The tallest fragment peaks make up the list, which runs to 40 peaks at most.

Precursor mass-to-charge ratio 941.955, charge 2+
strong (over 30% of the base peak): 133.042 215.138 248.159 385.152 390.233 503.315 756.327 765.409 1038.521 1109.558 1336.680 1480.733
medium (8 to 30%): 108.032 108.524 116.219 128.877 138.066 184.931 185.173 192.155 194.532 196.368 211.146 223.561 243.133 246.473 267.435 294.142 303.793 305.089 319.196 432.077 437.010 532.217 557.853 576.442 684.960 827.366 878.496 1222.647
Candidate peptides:
1. EIC[+57.0215]GSNLAC[+57.0215]LFDIAATK [confident]
Elemental formula: C80H131N21O27S2; Theoretical neutral mass: 1881.8965 Da; Explained intensity: 70%; Backbone bonds with an ion: 12 of 16; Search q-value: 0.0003; Residues the ladder does not order: E1-I2, G4-S5, F11-D12, T16-K17
Fragment ions: {"133.04": "Imm-C(cam)", "215.14": "a2", "243.13": "b2", "248.16": "y2", "305.09": "int. C[+57.0215]GS", "319.20": "y3", "385.15": "b3-18", "390.23": "y4", "503.32": "y5", "756.33": "b7-18", "765.41": "y7", "827.37": "b8-18", "878.50": "y8", "1038.52": "y9", "1109.56": "y10", "1222.65": "y11", "1336.68": "y12", "1480.73": "y14"}

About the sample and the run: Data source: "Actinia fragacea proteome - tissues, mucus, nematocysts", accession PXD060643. Sample source (organism): Actinia fragacea. Sample conditions: extract: SDT buffer protein extract, trypsin digest. The peptides come from proteins digested with trypsin. Data were collected on Q Exactive HF.